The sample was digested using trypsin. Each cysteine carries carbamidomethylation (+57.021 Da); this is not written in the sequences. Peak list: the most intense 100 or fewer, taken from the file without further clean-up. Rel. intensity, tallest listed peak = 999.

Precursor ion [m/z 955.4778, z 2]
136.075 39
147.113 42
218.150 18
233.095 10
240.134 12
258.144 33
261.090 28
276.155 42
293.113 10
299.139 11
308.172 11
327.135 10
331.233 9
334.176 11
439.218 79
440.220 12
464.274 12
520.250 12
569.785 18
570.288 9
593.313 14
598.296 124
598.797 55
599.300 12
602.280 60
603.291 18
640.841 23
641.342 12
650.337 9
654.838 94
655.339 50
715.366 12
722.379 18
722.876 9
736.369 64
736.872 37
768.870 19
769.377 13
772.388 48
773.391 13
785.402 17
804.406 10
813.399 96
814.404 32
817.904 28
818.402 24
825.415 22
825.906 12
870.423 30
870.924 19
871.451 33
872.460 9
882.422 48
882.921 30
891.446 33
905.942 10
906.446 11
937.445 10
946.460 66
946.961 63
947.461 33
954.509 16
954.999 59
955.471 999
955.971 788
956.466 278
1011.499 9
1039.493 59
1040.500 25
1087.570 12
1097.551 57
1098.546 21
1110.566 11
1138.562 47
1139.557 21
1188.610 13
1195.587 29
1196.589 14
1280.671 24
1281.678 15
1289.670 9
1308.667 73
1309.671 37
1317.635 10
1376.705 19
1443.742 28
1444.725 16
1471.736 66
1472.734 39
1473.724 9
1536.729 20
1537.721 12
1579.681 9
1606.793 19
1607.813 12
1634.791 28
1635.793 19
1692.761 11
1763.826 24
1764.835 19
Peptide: VAHREGYPEVGLYYEK [0.99]
PTMs: none
Elemental formula: C88H128N22O26
Share of listed intensity explained: 86%
Bond coverage: 14 of 15
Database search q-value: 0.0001
Neutral mass: 1908.941 Da
Assigned peaks: 147.113 -> y1, 276.155 -> y2, 439.218 -> y3, 602.280 -> y4, 715.366 -> y5, 772.388 -> y6, 871.451 -> y7, 1097.551 -> y9, 1317.635 -> y11, 870.423 -> y14++, 905.942 -> y15++, 308.172 -> b3, 464.274 -> b4, 593.313 -> b5, 650.337 -> b6, 813.399 -> b7, 1039.493 -> b9, 520.250 -> b9++, 1138.562 -> b10, 569.785 -> b10++, 1195.587 -> b11, 598.296 -> b11++, 1308.667 -> b12, 654.838 -> b12++, 1471.736 -> b13, 736.369 -> b13++, 1634.791 -> b14, 817.904 -> b14++, 1763.826 -> b15, 882.422 -> b15++, 258.144 -> y2-H2O, 785.402 -> a7, 1011.499 -> a9, 1110.566 -> a10, 1280.671 -> a12, 1443.742 -> a13, 1606.793 -> a14, 955.471 -> parent++, 293.113 -> int YE, 299.139 -> int YY-CO, 327.135 -> int YY, 334.176 -> int GLY, 440.220 -> int LYY, 136.075 -> immonium Y, 570.288 -> b10++ iso1, 598.797 -> b11++ iso1, 599.300 -> b11++ iso2, 655.339 -> b12++ iso1, 736.872 -> b13++ iso1, 773.391 -> y6 iso1, 814.404 -> b7 iso1, 818.402 -> b14++ iso1, 870.924 -> y14++ iso1, 872.460 -> y7 iso1, 882.921 -> b15++ iso1, 906.446 -> y15++ iso1, 955.971 -> parent++ iso1, 956.466 -> parent++ iso2, 1040.500 -> b9 iso1, 1098.546 -> y9 iso1, 1139.557 -> b10 iso1, 1196.589 -> b11 iso1, 1281.678 -> a12 iso1, 1309.671 -> b12 iso1, 1472.734 -> b13 iso1, 1473.724 -> b13 iso2, 1635.793 -> b14 iso1, 1764.835 -> b15 iso1